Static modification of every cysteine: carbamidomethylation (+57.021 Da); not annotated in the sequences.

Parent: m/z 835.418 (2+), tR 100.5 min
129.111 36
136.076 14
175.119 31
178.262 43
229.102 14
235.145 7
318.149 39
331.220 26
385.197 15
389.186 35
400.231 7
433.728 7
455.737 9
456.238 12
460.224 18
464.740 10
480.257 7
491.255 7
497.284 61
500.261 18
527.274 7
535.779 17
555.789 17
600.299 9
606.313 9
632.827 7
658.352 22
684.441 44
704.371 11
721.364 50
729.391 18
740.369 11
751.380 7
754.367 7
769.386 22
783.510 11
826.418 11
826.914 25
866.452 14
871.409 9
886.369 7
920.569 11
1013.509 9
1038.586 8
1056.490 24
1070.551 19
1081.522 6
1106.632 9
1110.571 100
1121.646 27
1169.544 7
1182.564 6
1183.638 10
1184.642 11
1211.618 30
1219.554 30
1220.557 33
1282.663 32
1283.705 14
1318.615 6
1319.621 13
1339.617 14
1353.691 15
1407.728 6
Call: LDIETTIDWHDRR, 90%
Modifications: none
Calculated mass: 1668.8220 Da
Matched intensity: 17%
Backbone bonds with an ion: 5 of 12
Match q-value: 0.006
Protein match: Alpha-mannosidase protein (RHE_PF00487, Q2JYF9)
Species: Rhizobium etli
Precursor neutral mass: 1668.821 Da
Residues the ladder does not order: L1-D2, I3-E4, T5-D8, W9-D11
Labelled peaks: y1+ (175.119); y2+ (331.220); y9++ (600.299); y11++ (721.364); y5-H2O+ (751.380); y5+ (769.386); precursor-H2O++ (826.418); precursor-NH3++ (826.914); y8-NH3+ (1081.522); y9-NH3+ (1182.564); b11+ (1339.617)

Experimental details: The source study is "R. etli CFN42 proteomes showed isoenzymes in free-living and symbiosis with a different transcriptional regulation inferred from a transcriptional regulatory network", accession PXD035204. The specimen is from Rhizobium etli CFN 42. Sample details: strain: CFN42; material: free-living cells; setting: free-living culture; time: 6 h growth; medium: minimal medium with ammonium chloride and succinate. The protein sample was treated with trypsin for digestion. Fragment spectra were generated by HCD and measured on LTQ.